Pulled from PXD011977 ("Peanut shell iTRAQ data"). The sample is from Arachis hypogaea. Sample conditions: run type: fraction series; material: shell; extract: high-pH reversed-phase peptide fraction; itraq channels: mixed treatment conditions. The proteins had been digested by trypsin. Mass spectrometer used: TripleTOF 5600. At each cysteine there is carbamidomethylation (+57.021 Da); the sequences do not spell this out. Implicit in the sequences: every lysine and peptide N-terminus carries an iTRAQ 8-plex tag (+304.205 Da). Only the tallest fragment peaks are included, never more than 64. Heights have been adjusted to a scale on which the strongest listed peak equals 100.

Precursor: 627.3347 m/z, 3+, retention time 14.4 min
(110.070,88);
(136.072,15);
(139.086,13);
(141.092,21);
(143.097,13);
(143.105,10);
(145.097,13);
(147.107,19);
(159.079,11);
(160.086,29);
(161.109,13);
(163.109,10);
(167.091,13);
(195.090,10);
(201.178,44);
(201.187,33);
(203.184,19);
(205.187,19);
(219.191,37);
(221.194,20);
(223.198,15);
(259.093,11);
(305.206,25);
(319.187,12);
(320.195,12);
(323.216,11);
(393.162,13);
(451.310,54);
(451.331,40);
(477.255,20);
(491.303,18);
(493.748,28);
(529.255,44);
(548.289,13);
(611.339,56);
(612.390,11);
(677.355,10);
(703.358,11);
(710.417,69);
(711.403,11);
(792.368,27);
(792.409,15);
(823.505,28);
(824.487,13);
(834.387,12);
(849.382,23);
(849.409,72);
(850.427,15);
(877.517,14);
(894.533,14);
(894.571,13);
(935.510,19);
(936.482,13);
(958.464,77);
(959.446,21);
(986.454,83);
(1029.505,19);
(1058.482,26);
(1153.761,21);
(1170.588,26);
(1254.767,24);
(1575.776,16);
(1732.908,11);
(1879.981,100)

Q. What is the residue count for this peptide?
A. 11 residues long.

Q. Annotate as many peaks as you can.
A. 451.310 (y1 +K), 611.339 (y2 +C), 710.417 (y3 +V), 823.505 (y4 +I), 894.533 (y5 +A), 677.355 (b3 +WGE), 792.368 (b4 +D), 849.409 (b5 +G), 986.454 (b6 +H), 529.255 (b7^2 +A), 1170.588 (b8 +I), 877.517 (y5-NH3), 958.464 (a6), 1879.981 (precursor), 110.070 (immonium H)

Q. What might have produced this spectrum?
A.
1) WGEDGHAIVCK (confidence 0.99)

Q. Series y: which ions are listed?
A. y1, y2, y3, y4 and y5.

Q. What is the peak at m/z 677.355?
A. The m/z 677.355 peak is b3, meaning the first 3 residues (WGE), charge 1+.

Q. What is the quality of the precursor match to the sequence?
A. The mass error is -2.6 ppm, as the calculated m/z is 627.3363.